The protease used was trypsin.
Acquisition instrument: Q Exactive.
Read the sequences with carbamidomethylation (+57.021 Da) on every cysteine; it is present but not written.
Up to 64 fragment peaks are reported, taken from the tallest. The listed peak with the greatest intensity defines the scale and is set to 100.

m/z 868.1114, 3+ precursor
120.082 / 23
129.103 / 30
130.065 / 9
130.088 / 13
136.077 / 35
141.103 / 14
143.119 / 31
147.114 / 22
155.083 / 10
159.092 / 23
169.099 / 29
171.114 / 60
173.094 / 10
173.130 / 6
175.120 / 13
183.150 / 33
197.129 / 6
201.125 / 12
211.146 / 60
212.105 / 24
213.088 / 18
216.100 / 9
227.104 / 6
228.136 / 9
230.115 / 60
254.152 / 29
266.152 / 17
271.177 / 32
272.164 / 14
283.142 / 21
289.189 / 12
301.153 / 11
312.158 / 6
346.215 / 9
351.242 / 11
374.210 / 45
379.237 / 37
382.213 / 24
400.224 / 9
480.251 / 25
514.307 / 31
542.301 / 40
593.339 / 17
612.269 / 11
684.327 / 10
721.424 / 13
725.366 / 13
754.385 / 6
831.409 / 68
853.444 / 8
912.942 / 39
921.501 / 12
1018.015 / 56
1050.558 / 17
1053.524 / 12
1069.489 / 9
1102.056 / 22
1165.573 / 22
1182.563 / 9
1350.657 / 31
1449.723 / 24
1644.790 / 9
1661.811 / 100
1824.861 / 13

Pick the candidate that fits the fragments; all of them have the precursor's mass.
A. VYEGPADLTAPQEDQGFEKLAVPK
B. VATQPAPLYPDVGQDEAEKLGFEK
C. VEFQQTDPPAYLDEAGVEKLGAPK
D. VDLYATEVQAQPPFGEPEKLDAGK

Candidate B. Series b and y, matched ions: 1 for A, 20 for B, 1 for C and 1 for D.

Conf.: near certain
Fragment annotation: 1661.811 [y15], 831.409 [y15++], 171.114 [b2], 211.146 [int(PL)], 230.115 [int(TQ)], 1018.015 [y18++], 374.210 [int(PLY)], 542.301 [int(PAPLY)], 912.942 [y16++], 379.237 [int(PAPL)], 136.077 [imm. Y], 183.150 [int(PL-CO)], 1350.657 [y12], 143.119 [a2], 129.103 [y1-H2O], 254.152 [b3-H2O], 169.099 [int(PA)], 480.251 [y4], 212.105 [int(TQ-H2O)], 382.213 [b4-H2O], 1449.723 [y13], 120.082 [imm. F], 147.114 [y1], 1165.573 [y10], 1102.056 [y20++], 283.142 [int(ATQ-H2O)], 213.088 [int(PD)], 593.339 [y5], 1050.558 [y9], 266.152 [int(PAP)], 141.103 [int(PA-CO)], 272.164 [b3], 721.424 [y6], 130.088 [y1-NH3], 725.366 [y13++], 1824.861 [y16], 1053.524 [y19++], 921.501 [y8], 301.153 [int(ATQ)], 612.269 [int(PDVGQD)], 155.083 [int(AT-H2O)], 173.094 [int(AT)], 400.224 [b4], 1644.790 [y15-NH3], 312.158 [int(PDV)]